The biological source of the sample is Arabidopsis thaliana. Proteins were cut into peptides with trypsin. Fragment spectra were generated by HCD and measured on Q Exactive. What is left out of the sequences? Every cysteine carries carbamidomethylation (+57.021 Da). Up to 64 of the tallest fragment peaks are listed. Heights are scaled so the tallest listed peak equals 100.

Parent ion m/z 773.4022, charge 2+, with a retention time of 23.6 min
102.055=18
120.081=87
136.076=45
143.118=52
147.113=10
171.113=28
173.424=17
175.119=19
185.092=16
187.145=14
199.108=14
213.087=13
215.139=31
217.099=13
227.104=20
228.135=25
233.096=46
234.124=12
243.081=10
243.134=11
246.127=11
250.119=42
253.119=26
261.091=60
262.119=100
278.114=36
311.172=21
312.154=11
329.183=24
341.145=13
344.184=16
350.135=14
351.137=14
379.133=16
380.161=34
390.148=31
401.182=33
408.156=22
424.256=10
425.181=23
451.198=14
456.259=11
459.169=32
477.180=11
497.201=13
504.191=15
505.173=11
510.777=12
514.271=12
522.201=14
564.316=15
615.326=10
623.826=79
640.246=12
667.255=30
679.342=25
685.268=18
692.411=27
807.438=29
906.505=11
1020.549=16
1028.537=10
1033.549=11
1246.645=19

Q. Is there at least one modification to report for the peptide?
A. No modification to report.

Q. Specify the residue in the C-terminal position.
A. That is arginine (R).

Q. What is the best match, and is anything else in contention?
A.
1. GLEPENVDKEFLR (confidence 99%)

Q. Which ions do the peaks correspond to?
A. immonium E 102.055 | immonium F 120.081 | a2 143.118 | b2 171.113 | y1 175.119 | PEN internal 341.145 | y8(2+) 510.777 | y4 564.316 | y10(2+) 623.826 | y11-18(2+) 679.342 | y5 692.411 | y6 807.438 | y7 906.505 | y8 1020.549 | y10 1246.645

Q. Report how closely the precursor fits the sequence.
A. Calc. m/z 773.3990, error +4.1 ppm.

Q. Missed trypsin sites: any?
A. 1; cleavage was missed after K9.

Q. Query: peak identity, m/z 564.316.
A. m/z 564.316: y4, the last 4 residues (EFLR), charge 1+.